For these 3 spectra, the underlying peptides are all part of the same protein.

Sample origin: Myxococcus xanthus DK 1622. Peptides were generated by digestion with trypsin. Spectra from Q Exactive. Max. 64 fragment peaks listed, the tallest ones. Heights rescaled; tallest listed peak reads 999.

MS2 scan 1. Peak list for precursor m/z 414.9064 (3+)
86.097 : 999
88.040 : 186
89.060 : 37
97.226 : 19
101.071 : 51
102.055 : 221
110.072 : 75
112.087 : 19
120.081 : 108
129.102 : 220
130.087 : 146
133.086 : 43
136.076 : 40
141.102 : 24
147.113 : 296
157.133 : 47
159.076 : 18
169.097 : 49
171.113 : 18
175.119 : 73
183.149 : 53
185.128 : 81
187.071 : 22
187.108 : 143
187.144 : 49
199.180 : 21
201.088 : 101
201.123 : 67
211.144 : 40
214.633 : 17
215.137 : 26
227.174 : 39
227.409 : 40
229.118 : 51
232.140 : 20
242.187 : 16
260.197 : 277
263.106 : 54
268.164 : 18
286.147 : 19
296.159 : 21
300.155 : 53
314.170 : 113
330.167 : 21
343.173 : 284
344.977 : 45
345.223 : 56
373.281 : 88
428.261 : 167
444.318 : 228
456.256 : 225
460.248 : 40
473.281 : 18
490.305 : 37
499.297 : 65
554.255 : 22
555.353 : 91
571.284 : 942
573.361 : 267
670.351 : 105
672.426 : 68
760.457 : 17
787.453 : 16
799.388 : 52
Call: REGLDVEALLK
How sure: confident
Interpreted peaks: 147.113 y1+, 260.197 y2+, 373.281 y3+, 187.144 y3++, 444.318 y4+, 573.361 y5+, 672.426 y6+, 787.453 y7+, 286.147 b2+, 343.173 b3+, 456.256 b4+, 571.284 b5+, 670.351 b6+, 799.388 b7+, 129.102 y1-H2O+, 130.087 y1-NH3+, 242.187 y2-H2O+, 555.353 y5-H2O+, 554.255 b5-NH3+, 428.261 a4+, 157.133 int(AL-CO), 159.076 int(EG-CO), 171.113 int(GL), 185.128 int(AL), 187.071 int(EG), 199.180 int(LL-CO), 201.088 int(EA), 201.123 int(LD-CO), 227.174 int(LL), 229.118 int(LD), 296.159 int(EAL-H2O), 300.155 int(EGL), 314.170 int(EAL), 86.097 immonium L/I, 88.040 immonium D, 102.055 immonium E, 112.087 immonium R-NH3

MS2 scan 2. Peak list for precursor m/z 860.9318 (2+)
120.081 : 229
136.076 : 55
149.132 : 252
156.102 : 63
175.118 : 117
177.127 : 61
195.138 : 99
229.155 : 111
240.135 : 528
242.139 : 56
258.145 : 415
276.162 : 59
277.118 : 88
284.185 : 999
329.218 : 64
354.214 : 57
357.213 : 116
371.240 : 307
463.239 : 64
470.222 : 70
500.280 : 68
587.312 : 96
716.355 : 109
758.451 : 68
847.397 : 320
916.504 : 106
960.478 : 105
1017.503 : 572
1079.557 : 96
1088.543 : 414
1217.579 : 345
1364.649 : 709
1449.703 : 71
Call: GSIVFEAGLMESEPVR
How sure: confident
Interpreted peaks: 175.118 y1+, 371.240 y3+, 500.280 y4+, 587.312 y5+, 716.355 y6+, 847.397 y7+, 960.478 y8+, 1017.503 y9+, 1088.543 y10+, 1217.579 y11+, 1364.649 y12+, 258.145 b3+, 357.213 b4+, 354.214 y3-NH3+, 240.135 b3-H2O+, 329.218 a4+, 277.118 int(FE), 120.081 immonium F

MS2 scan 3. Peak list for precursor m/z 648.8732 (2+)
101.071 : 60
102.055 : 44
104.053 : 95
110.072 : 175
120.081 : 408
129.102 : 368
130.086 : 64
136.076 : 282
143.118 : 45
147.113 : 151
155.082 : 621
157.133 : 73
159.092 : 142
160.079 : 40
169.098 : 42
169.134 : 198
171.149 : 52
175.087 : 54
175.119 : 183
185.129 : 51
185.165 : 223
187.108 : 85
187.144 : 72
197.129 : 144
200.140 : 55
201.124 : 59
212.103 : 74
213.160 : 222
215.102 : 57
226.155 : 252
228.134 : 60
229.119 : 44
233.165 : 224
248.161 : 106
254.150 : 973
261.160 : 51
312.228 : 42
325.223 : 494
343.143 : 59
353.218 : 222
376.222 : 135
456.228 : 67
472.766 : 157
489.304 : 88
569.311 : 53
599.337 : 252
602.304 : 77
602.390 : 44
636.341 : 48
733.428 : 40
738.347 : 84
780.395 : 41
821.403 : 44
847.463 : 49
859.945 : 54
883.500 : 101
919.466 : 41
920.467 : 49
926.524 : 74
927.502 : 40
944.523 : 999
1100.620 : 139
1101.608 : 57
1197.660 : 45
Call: VPGVPNMLLGATK
How sure: confident
Interpreted peaks: 147.113 y1+, 248.161 y2+, 376.222 y4+, 489.304 y5+, 602.390 y6+, 733.428 y7+, 847.463 y8+, 944.523 y9+, 472.766 y9++, 1100.620 y11+, 1197.660 y12+, 599.337 y12++, 197.129 b2+, 254.150 b3+, 353.218 b4+, 129.102 y1-H2O+, 130.086 y1-NH3+, 927.502 y9-NH3+, 169.134 a2+, 226.155 a3+, 325.223 a4+, 155.082 int(PG), 212.103 int(PN), 343.143 int(PNM), 456.228 int(PNML), 569.311 int(PNMLL), 104.053 immonium M

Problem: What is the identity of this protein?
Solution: Lipoprotein (MXAN_2563, Q1D991).

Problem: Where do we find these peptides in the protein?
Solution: REGLDVEALLK (403-413), GSIVFEAGLMESEPVR (444-459), VPGVPNMLLGATK (555-567).

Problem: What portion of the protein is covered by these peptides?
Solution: Coverage by residue: 40 of 610 (7%).